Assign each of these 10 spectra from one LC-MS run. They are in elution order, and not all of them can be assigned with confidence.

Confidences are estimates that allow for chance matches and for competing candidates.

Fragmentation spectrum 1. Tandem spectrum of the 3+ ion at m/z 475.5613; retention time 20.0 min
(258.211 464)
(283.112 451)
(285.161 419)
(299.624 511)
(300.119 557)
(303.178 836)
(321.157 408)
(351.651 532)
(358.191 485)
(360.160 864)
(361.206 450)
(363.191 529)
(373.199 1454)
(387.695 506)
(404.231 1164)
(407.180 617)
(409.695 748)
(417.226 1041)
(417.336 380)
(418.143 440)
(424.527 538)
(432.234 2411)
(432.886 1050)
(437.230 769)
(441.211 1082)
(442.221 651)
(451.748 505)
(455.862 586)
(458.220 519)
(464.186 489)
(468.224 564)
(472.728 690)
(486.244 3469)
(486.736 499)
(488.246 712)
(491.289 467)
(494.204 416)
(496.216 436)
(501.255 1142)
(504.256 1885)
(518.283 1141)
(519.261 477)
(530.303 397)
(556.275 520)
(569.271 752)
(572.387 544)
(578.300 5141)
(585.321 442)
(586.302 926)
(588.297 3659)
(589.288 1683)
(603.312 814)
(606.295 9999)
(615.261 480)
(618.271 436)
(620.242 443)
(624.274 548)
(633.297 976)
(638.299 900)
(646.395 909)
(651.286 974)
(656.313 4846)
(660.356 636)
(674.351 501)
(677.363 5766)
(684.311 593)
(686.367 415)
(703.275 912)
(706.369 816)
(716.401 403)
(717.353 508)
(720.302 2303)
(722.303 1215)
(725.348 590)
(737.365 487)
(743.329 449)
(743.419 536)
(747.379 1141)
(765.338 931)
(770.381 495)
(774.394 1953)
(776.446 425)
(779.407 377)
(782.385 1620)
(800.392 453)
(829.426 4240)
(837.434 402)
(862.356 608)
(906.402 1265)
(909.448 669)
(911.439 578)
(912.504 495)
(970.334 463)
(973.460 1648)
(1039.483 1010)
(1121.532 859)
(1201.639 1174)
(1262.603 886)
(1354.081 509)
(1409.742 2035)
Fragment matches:
303.178 → y3
417.226 → y5
504.256 → y6
651.286 → y7
720.302 → y8
906.402 → y10
432.234 → b4
519.261 → b5
606.295 → b6
774.394 → b8
387.695 → b8++
486.244 → y6-H2O
656.313 → y8-CH4SO
703.275 → y8-NH3
351.651 → y8-H2O++
501.255 → b5-H2O
588.297 → b6-H2O
496.216 → b10-NH3++
578.300 → a6
Best candidate: RGAFSSVS(-18.01)M(+15.99)SGGAGR, fairly confident, 90%
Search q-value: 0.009
Taxon: Homo sapiens
Precursor neutral mass: 1423.662 Da

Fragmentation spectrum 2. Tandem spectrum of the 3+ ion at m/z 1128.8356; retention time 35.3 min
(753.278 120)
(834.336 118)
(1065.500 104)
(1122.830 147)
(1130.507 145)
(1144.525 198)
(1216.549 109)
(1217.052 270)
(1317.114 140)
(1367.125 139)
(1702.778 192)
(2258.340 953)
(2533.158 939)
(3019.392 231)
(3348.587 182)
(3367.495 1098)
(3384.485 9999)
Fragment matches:
1065.500 → y20++
1144.525 → y22++
1216.549 → y24++
2533.158 → y25
1367.125 → y27++
1122.830 → parent-H2O+++
1217.052 → y24++ 13C
Best candidate: (+27.99)-AHQTGETVTGSGTQTQAGATQTVEQDSSHQTGR, doubtful, 25%; AHQT(+27.99)GETVTGSGTQTQAGATQTVEQDSSHQTGR, doubtful, 5%
The site of the modification is ambiguous.
Precursor neutral mass: 3383.485 Da

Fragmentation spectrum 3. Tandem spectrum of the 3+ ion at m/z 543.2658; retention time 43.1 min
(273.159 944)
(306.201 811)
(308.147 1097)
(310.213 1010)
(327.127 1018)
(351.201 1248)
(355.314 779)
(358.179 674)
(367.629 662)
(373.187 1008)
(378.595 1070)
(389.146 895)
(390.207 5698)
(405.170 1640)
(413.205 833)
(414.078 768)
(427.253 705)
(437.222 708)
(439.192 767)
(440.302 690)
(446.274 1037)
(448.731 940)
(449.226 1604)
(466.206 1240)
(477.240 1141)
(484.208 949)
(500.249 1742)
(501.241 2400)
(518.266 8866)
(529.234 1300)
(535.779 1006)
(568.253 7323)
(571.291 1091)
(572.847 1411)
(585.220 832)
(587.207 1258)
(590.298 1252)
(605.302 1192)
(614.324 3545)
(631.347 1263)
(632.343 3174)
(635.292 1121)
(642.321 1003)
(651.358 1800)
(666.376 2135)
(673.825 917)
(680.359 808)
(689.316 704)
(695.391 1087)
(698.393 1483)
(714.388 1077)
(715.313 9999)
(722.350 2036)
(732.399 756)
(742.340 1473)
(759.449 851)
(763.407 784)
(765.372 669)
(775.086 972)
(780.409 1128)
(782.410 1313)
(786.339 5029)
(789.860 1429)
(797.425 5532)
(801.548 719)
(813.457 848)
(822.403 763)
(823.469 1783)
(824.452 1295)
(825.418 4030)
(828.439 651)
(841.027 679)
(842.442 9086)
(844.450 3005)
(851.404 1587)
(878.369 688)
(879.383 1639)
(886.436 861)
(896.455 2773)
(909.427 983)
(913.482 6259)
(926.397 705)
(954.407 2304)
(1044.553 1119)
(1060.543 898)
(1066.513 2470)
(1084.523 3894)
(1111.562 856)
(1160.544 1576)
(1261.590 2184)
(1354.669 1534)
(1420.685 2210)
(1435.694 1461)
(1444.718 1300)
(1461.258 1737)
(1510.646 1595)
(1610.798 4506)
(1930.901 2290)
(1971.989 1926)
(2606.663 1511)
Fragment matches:
390.207 → y3
518.266 → y4
631.347 → y5
714.388 → y6
842.442 → y7
913.482 → y8
1060.543 → y9
715.313 → b5
786.339 → b6
373.187 → y3-NH3
500.249 → y4-H2O
501.241 → y4-NH3
614.324 → y5-NH3
825.418 → y7-NH3
413.205 → y7-NH3++
896.455 → y8-NH3
448.731 → y8-NH3++
1435.694 → y12-CH4SO
722.350 → b6-CH4SO
Best candidate: KYEM(+15.99)FAQT(-18.01)LQQSR, leaning, 70%
Precursor neutral mass: 1626.776 Da

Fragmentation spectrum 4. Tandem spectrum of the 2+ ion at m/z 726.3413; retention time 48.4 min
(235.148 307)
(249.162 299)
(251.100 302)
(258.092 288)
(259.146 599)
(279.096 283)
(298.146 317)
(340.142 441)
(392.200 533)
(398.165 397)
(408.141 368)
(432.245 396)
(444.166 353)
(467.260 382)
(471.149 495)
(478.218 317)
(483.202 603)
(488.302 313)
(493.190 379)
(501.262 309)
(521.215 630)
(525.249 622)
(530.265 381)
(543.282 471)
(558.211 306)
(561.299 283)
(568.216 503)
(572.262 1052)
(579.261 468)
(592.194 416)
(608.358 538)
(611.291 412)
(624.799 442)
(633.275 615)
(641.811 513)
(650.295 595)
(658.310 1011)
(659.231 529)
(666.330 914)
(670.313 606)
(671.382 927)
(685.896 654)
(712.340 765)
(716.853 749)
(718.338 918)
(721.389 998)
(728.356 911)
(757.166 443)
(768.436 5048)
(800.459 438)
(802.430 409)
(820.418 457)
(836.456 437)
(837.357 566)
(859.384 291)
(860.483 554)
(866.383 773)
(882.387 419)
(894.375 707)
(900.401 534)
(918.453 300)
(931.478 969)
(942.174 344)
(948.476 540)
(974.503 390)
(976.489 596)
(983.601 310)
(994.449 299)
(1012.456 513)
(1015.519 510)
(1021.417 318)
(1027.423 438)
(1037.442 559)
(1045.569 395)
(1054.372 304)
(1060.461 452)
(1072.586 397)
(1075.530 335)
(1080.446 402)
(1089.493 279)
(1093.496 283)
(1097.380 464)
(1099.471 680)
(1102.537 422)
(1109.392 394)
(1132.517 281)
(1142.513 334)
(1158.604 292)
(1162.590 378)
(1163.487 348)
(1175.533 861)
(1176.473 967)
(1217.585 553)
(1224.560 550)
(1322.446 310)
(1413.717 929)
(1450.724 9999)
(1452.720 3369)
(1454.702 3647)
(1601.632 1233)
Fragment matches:
671.382 → y6
768.436 → y7
1175.533 → y10
579.261 → y10-H2O++
259.146 → b2-H2O
249.162 → a2
Best candidate: LYDEM(+31.99)PPSALQR, tentative, 40%
Precursor neutral mass: 1450.668 Da

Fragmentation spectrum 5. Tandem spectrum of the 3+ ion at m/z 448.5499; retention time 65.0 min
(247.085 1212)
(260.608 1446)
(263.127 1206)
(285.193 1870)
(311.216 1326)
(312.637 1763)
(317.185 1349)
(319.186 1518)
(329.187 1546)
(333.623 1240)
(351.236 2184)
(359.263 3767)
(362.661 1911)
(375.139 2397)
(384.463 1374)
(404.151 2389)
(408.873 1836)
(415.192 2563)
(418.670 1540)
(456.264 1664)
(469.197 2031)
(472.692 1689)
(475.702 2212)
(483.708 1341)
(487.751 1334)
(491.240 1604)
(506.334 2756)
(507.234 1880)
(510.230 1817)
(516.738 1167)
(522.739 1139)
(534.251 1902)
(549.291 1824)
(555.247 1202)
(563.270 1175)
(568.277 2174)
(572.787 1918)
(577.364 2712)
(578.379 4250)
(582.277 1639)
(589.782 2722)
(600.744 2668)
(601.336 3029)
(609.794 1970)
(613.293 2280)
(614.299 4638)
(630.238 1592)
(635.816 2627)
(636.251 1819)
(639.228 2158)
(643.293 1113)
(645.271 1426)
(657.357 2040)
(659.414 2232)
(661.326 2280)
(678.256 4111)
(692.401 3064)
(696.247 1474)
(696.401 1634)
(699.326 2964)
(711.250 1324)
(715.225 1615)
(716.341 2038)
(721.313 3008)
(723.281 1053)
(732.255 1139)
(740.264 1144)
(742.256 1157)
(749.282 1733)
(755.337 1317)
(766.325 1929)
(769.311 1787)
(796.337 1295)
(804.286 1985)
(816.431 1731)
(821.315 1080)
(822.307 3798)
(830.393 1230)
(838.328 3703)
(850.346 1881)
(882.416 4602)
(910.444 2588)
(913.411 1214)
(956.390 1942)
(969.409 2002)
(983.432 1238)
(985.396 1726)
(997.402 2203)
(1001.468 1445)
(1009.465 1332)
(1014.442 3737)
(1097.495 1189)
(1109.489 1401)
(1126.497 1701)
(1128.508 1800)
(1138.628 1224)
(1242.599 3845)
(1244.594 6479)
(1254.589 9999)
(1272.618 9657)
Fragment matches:
359.263 → y3
506.334 → y4
577.364 → y5
830.393 → y7
572.787 → y10++
1272.618 → y12
838.328 → b9
985.396 → b10
699.326 → y6-NH3
1014.442 → y9-NH3
507.234 → y9-H2O++
1254.589 → y12-H2O
749.282 → b8-H2O
821.315 → b9-NH3
Best candidate: AGALNSNDAFVLK with an aluminium ion in place of three protons (+23.958 Da); the site is not settled, fairly confident, 90%
Precursor neutral mass: 1342.628 Da

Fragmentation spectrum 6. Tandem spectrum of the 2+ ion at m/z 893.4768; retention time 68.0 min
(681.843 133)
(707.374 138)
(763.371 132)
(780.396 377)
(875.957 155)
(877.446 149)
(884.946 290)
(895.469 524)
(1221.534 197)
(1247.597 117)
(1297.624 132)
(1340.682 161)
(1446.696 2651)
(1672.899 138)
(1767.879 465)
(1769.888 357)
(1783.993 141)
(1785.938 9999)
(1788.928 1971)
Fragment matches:
763.371 → y7
1221.534 → y11
1446.696 → y13
780.396 → y14++
1340.682 → b12
884.946 → parent-NH3++
1785.938 → parent
Best candidate: ILLPKDVEDESTGLEK, fairly confident, 90%
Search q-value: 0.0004
Taxon: Homo sapiens
Precursor neutral mass: 1784.939 Da

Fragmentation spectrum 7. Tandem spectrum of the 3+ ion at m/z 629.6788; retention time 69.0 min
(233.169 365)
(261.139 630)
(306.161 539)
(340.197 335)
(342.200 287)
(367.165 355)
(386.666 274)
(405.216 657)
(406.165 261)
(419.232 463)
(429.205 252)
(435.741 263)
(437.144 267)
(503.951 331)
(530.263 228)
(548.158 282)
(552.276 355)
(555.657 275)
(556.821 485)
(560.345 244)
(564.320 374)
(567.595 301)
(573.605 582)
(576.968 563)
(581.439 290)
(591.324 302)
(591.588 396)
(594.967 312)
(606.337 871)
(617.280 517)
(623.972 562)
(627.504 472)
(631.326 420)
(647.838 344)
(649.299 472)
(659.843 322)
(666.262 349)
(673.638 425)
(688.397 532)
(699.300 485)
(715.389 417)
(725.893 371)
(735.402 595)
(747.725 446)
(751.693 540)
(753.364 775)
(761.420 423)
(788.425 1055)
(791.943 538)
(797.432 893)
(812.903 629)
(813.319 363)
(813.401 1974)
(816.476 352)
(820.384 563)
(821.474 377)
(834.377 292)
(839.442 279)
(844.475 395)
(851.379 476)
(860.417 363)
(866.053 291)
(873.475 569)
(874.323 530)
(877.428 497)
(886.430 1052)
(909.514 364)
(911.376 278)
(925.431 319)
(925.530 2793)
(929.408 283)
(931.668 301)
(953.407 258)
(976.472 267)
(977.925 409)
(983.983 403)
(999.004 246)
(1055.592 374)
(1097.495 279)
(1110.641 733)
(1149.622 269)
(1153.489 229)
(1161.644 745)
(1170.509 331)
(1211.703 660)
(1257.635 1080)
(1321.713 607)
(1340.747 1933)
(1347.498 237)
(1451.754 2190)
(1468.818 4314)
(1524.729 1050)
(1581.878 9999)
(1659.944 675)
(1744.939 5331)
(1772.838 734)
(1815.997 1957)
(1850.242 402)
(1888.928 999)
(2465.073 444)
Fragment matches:
715.389 → y6
925.530 → y8
1110.641 → y10
1211.703 → y11
1340.747 → y12
1468.818 → y13
1581.878 → y14
1744.939 → y15
1815.997 → y16
419.232 → b4
1451.754 → y13-NH3
725.893 → y13-H2O++
530.263 → b5-NH3
405.216 → internal YLQ
Best candidate: AAYLQETGKPLDET(-18.01)LKK, doubtful, 30%; AAYLQETGKPLD(-18.01)ETLKK, doubtful, 30%; AAYLQETGKPLDE(-18.01)TLKK, doubtful, 25%
The site of the modification is ambiguous.
Taxon: Homo sapiens
Precursor neutral mass: 1886.015 Da

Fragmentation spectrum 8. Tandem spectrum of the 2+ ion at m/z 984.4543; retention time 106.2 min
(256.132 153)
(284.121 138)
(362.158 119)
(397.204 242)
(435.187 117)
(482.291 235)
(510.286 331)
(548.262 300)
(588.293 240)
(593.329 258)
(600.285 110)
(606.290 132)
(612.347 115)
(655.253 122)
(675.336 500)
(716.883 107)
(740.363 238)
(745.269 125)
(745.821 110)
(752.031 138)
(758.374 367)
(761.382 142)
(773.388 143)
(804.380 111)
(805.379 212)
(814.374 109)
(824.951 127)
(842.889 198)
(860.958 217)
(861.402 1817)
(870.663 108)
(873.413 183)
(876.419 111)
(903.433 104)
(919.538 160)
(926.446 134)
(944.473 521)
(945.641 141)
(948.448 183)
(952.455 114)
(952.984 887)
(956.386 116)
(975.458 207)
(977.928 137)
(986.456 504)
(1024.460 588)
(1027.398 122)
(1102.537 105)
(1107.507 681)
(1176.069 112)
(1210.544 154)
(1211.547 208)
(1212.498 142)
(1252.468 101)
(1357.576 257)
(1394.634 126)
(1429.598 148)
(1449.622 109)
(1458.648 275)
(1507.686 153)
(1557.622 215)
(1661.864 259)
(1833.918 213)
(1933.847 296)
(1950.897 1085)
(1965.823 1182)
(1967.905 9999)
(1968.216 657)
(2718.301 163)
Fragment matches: no ion series assigned
Best candidate: no reliable match
Precursor neutral mass: 1966.894 Da

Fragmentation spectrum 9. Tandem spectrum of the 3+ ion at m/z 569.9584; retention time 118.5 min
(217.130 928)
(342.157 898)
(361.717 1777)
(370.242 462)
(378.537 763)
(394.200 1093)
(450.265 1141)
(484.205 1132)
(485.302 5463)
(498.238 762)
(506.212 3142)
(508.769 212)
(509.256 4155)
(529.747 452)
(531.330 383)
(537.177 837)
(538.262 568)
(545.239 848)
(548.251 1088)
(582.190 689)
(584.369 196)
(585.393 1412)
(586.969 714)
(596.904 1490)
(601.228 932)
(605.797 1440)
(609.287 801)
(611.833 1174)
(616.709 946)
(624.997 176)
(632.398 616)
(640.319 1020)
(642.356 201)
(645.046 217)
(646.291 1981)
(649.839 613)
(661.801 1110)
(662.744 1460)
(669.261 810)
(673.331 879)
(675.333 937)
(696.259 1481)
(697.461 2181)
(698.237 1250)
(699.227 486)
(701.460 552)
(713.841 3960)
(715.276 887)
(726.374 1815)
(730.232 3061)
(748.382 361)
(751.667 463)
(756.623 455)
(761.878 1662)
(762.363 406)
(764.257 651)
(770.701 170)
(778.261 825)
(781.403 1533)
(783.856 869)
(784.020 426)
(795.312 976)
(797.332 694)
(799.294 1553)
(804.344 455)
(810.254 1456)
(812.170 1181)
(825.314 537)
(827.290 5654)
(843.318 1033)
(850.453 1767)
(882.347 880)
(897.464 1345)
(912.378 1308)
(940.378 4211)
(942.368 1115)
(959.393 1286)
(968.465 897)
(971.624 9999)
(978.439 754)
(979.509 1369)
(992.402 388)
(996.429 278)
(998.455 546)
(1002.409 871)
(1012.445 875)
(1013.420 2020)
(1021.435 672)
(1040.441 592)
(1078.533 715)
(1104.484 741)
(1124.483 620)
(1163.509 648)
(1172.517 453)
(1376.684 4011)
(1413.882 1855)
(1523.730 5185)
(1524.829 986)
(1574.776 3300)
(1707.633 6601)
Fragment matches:
485.302 → y4
584.369 → y5
697.461 → y6
850.453 → y7
640.319 → y10++
713.841 → y11++
1523.730 → y12
762.363 → y12++
1124.483 → b9
370.242 → y3-H2O
538.262 → y9-H2O++
Best candidate: ALPFWNEEIVPQIK + an aluminium ion in place of three protons (+23.958 Da) (site open), fairly confident, 90%
Precursor neutral mass: 1706.853 Da

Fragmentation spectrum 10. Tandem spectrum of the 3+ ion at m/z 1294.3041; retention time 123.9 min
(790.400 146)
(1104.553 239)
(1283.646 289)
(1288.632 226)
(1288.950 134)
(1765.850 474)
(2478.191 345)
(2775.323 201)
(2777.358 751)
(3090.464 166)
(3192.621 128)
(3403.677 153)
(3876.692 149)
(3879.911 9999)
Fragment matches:
1765.850 → y16
790.400 → b9
1104.553 → b12
1288.632 → b14
3879.911 → parent
Best candidate: TASGGAFVVSQVPSLPLPDQYPPSQITDLDATVHEDK picked at isotope +1, tentative, 40%; TASGGAFVVSQVPSLPLPDQ(+0.98)YPPSQITDLDATVHEDK, doubtful, 15%
The extra dalton could be deamidation or an isotope peak.
Precursor neutral mass: 3879.890 Da (M+1 peak)

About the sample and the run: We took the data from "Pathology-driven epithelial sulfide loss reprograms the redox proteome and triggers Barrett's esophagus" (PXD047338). organism=Homo sapiens. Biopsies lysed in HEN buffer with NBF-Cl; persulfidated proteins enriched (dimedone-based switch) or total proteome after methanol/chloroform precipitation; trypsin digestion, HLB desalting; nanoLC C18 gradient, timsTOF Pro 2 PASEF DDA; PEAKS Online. Sample conditions: material: esophageal biopsy. Protein cleavage by trypsin. MS instrument: timsTOF Pro 2.